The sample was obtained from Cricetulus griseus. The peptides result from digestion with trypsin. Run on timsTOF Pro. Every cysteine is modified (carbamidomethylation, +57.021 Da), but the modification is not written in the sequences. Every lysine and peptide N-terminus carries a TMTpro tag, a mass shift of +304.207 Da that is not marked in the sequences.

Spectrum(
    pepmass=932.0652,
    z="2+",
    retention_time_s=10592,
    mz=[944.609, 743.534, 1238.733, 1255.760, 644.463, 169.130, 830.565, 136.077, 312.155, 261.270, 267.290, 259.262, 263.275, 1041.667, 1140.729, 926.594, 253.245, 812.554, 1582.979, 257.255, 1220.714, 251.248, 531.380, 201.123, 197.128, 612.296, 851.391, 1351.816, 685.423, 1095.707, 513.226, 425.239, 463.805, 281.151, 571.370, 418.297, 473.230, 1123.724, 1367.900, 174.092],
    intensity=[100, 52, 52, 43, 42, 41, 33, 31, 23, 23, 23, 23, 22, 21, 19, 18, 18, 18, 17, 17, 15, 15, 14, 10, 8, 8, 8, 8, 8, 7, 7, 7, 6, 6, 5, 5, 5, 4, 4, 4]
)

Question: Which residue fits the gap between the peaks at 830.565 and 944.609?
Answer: They sit 114.044 apart, and that matches asparagine (N) (residue mass 114.043).

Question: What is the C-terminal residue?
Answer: V, valine.

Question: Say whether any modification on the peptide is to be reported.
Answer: No, none.

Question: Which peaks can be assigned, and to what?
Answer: 281.151: y2 +YV | 418.297: b1 +L | 531.380: b2 +L | 644.463: b3 +I | 743.534: b4 +V | 830.565: b5 +S | 944.609: b6 +N | 1041.667: b7 +P | 1140.729: b8 +V | 1255.760: b9 +D | 1582.979: b12 +ILT | 812.554: b5-H2O | 926.594: b6-H2O | 1123.724: b8-NH3 | 1238.733: b9-NH3 | 1351.816: b10-NH3 | 197.128: internal PV | 312.155: internal PVD | 425.239: internal PVDI | 136.077: Imm-Y

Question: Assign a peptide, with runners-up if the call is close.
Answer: LLIVSNPVDILTYV
Confidence: high
Other contenders: ILIVSNPVDILTYV (very low)
These differ only by I and L, which have the same mass.

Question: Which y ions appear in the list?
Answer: y2.